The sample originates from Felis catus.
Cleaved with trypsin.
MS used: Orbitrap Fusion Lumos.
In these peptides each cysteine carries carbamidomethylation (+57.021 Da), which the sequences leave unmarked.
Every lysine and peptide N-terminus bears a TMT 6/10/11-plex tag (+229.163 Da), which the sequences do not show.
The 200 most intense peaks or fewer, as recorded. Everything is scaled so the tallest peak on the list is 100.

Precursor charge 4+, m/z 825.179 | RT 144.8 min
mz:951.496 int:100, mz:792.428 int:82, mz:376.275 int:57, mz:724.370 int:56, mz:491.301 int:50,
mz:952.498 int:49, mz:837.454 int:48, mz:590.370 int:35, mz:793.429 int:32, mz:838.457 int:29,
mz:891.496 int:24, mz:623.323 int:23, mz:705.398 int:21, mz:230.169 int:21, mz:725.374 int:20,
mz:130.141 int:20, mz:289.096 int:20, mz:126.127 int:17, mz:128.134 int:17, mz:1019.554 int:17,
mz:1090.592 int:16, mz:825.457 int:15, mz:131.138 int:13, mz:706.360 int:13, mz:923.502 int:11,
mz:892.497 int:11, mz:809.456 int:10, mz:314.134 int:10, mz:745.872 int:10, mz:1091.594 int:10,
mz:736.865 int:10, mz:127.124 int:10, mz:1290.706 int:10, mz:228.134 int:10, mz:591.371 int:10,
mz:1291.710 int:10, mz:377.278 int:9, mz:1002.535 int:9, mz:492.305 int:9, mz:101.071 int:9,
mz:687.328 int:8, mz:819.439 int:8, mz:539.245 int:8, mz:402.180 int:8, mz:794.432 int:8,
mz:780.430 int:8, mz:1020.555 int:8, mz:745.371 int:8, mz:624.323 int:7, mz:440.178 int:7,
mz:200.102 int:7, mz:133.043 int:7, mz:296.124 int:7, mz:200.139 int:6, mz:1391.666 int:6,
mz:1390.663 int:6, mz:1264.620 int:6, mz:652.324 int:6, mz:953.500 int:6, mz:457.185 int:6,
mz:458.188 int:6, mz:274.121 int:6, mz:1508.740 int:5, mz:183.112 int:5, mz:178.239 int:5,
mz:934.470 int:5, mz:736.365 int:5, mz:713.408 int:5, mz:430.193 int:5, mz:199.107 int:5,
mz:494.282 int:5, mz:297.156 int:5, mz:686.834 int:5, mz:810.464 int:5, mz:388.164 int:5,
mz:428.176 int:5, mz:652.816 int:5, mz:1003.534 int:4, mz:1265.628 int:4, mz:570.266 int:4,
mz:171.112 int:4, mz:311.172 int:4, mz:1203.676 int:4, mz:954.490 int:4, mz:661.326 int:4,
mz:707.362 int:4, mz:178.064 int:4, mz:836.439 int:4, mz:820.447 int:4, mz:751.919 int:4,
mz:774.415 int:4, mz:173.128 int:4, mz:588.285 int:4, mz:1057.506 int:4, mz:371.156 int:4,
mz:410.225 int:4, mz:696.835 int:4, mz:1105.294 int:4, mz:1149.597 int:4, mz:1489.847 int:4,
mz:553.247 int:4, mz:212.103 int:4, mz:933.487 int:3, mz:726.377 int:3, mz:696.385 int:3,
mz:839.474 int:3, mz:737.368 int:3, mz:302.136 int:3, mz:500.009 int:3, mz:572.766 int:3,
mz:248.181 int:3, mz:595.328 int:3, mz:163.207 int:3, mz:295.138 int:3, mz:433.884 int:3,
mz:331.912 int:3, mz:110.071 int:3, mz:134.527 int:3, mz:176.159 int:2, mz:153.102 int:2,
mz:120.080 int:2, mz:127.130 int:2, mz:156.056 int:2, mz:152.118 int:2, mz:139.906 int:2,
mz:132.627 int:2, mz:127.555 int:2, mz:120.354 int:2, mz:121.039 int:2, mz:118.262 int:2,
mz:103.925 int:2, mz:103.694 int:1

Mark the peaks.
101.07 [immonium Q], 126.13 [reporter], 127.12 [reporter], 127.13 [reporter], 128.13 [reporter], 130.14 [reporter], 131.14 [reporter], 133.04 [immonium C(cam)], 171.11 [internal PT-CO], 199.11 [internal PT], 200.10 [internal AQ], 200.14 [internal IN-CO], 212.10 [internal NP], 228.13 [internal IN], 230.17 [intact tag], 274.12 [internal IC], 289.10 [internal CQ], 296.12 [internal PTD-H2O], 302.14 [internal VSD], 314.13 [internal PTD], 371.16 [internal PTDG], 376.28 [y1], 377.28 [y1 iso1], 388.16 [internal CQV], 402.18 [internal ICQ], 428.18 [internal NPTD], 430.19 [internal QVSD], 458.19 [internal PTDGS], 491.30 [y2], 492.31 [y2 iso1], 494.28 [b2], 590.37 [y3], 591.37 [y3 iso1], 595.33 [a3], 623.32 [b3], 624.32 [b3 iso1], 705.40 [y4], 706.36 [b4-H2O], 707.36 [b4-H2O iso1], 724.37 [b4], 725.37 [b4 iso1], 726.38 [b4 iso2], 774.42 [y5-H2O], 792.43 [y5], 793.43 [y5 iso1], 794.43 [y5 iso2], 809.46 [a5], 810.46 [a5 iso1], 819.44 [b5-H2O], 820.45 [b5-H2O iso1], 837.45 [b5], 838.46 [b5 iso1], 891.50 [y6], 892.50 [y6 iso1], 923.50 [a6], 933.49 [b6-H2O], 934.47 [b6-NH3], 951.50 [b6], 952.50 [b6 iso1], 953.50 [b6 iso2], 1002.54 [y7-NH3], 1003.53 [y7-NH3 iso1], 1019.55 [y7], 1020.56 [y7 iso1], 1090.59 [y8], 1091.59 [y8 iso1], 1149.60 [b8], 1203.68 [y9], 1264.62 [b9], 1265.63 [b9 iso1], 1290.71 [y10], 1291.71 [y10 iso1], 1390.66 [b11-H2O], 1391.67 [b11-H2O iso1]

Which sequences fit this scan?
TYETINPTDGSVICQVSLAQVSDVDK (very high, 99%)

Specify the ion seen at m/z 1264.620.
The peak at m/z 1264.620 belongs to b9, i.e. the first 9 residues (TYETINPTD), charge 1+.

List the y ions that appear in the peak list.
y1, y2, y3, y4, y5, y6, y7, y8, y9 and y10.